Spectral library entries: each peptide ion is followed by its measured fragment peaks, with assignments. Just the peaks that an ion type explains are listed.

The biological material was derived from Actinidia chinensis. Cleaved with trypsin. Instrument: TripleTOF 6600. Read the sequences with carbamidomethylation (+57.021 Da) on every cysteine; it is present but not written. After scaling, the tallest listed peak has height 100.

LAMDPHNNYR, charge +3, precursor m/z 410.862
136.08 11 "Imm-Y"
157.13 8 "a2"
185.13 16 "b2"
235.12 3 "int. PH"
247.07 4 "int. MD"
318.11 4 "int. AMD"
352.17 4 "y5^2"
400.69 100 "y6^2"
431.19 21 "b4"
458.21 2 "y7^2"
523.73 64 "y8^2"
559.24 46 "y9^2"
566.27 6 "y4"
703.33 3 "y5"
800.39 4 "y6"
Match confidence: 0.99

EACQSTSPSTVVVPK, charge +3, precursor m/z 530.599
133.04 11 "Imm-C(cam)"
244.17 24 "y2"
343.11 16 "b3-18"
343.24 7 "y3"
442.29 11 "y4"
448.27 7 "y9-18^2"
457.27 9 "y9^2"
471.16 7 "b4-18"
484.27 9 "int. PSTVV"
541.36 11 "y5"
558.20 12 "b5-18"
642.42 16 "y6"
711.44 7 "y7-18"
729.45 26 "y7"
746.27 9 "b7-18"
764.30 7 "b7"
808.48 9 "y8-18"
826.51 100 "y8"
913.55 7 "y9"
Match confidence: 0.99